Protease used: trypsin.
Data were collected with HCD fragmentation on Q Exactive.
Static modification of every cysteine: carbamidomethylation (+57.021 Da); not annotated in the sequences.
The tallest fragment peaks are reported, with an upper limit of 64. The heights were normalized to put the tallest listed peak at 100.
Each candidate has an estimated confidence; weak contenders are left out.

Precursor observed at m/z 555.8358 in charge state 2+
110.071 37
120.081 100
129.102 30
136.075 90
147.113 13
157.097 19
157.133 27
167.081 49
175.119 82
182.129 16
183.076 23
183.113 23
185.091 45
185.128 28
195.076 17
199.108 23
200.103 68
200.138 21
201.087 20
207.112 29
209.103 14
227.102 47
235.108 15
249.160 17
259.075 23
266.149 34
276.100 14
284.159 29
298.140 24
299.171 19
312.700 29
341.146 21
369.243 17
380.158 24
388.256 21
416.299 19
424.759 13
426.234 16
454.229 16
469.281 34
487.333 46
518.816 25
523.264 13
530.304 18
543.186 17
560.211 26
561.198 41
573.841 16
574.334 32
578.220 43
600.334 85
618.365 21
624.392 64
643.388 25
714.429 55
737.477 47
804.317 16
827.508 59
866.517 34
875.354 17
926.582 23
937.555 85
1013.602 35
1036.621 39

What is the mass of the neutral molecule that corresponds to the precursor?
By the relation M = (m/z − 1.00728) × 2, M is 1109.657 Da.

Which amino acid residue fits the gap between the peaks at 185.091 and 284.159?
Subtraction gives 99.068, which matches the residue mass of valine (V) (99.068).

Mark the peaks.
175.12 → y1
530.30 → y4
643.39 → y5
714.43 → y6
827.51 → y7
926.58 → y8
1013.60 → y9
185.09 → b2
284.16 → b3
167.08 → b2-18
266.15 → b3-18
157.10 → a2
299.17 → ALN internal

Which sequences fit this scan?
PSVLALNIQR [near certain, 99%]

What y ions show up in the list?
y1, y4, y5, y6, y7, y8 and y9.

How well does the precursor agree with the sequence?
The m/z calculates to 555.8351, so the error is +1.2 ppm.